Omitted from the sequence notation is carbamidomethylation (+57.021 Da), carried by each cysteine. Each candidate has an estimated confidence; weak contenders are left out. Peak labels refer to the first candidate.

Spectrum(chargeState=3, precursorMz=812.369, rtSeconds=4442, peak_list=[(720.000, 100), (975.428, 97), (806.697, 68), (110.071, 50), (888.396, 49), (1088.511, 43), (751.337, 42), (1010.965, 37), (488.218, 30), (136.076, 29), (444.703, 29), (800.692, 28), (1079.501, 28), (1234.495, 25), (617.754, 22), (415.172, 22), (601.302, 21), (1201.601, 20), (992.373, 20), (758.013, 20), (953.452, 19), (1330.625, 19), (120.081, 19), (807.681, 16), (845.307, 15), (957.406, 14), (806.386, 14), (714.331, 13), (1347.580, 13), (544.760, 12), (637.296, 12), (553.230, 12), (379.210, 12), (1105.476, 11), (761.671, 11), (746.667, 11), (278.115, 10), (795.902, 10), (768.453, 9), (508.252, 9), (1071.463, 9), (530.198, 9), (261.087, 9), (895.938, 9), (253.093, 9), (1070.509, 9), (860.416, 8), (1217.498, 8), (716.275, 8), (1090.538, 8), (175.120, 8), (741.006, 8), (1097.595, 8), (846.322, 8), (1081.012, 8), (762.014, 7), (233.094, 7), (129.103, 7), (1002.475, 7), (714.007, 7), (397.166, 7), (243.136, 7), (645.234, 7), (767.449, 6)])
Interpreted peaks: [(110.071, "imm(H)"), (120.081, "imm(F)"), (136.076, "imm(Y)"), (175.120, "y1"), (243.136, "internal LE"), (253.093, "internal HD"), (261.087, "b2-NH3"), (278.115, "b2"), (379.210, "y3"), (397.166, "b3-H2O"), (415.172, "b3"), (444.703, "y7^2"), (488.218, "y8^2"), (508.252, "y4"), (530.198, "b4"), (544.760, "y9^2"), (553.230, "b9^2"), (601.302, "y10^2"), (617.754, "b10^2"), (637.296, "y5"), (645.234, "b5"), (720.000, "y18^3"), (751.337, "y6"), (758.013, "y19^3"), (795.902, "y13^2"), (806.697, "prec-NH3^3"), (845.307, "b7"), (860.416, "y14^2"), (888.396, "y7"), (895.938, "y15^2"), (953.452, "y16^2"), (957.406, "y8-H2O"), (975.428, "y8"), (992.373, "b8"), (1010.965, "y17^2"), (1070.509, "y9-H2O"), (1079.501, "y18^2"), (1088.511, "y9"), (1201.601, "y10"), (1234.495, "b10"), (1330.625, "y11"), (1347.580, "b11")]
Sequence: YNHDDAEFLELLSHNEEFGR
ID confidence: very strong, 99%
Modifications: none; Intensity explained: 82%; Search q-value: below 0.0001; Protein's organism: Mus musculus; Residues the ladder does not order: F18-G19

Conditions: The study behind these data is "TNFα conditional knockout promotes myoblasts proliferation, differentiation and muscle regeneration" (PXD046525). The sample under study is from Mus musculus. Digestion protease: trypsin. Peptides were fragmented with HCD and the spectra were recorded on Orbitrap Exploris 480.